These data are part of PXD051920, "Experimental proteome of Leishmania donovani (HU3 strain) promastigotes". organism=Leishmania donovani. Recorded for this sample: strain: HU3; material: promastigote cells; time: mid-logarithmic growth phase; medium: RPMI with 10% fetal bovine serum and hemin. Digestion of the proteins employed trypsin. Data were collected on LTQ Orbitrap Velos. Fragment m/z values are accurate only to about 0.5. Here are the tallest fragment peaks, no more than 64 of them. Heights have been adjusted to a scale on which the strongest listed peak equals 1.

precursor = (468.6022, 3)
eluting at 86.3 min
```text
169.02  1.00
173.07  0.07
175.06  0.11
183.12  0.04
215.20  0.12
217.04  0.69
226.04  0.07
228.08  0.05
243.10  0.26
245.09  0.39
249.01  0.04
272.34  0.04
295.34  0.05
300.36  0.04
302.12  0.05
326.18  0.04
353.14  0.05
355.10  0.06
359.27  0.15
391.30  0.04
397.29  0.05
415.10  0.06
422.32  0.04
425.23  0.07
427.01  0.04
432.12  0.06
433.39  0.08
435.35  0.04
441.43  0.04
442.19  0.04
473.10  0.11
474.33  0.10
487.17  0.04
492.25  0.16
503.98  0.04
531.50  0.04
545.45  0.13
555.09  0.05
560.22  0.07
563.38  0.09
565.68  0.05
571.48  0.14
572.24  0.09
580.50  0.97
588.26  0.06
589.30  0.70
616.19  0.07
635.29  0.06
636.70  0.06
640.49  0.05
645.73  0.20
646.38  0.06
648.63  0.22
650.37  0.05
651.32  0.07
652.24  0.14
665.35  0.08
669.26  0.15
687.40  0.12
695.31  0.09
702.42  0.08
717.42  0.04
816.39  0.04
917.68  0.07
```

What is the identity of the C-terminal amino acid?
That is arginine (R).

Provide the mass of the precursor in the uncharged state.
1402.785 Da = 3 × (m/z − 1.00728).

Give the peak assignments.
175.06,y1
217.04,a2
245.09,b2
359.27,y6^2 or b3
435.35,y3
487.17,b4
492.25,y4
571.48,y10-H2O^2
580.50,y10^2
588.26,b5
589.30,y5
645.73,y11^2
669.26,b6-H2O
687.40,b6
717.42,y6
816.39,y7

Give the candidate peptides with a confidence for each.
1) LMNQTVKPGFIR | very high

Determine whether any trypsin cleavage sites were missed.
No site was missed.

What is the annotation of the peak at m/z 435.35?
The signal at m/z 435.35 corresponds to y3, namely the last 3 residues (FIR), charge 1+.

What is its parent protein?
carboxypeptidase Taq (CGC20_17560, A0A3S7WSA3), residues 337 to 348 (not unique: other genes encoding it, 1).

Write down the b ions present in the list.
b2, b4, b5 and b6.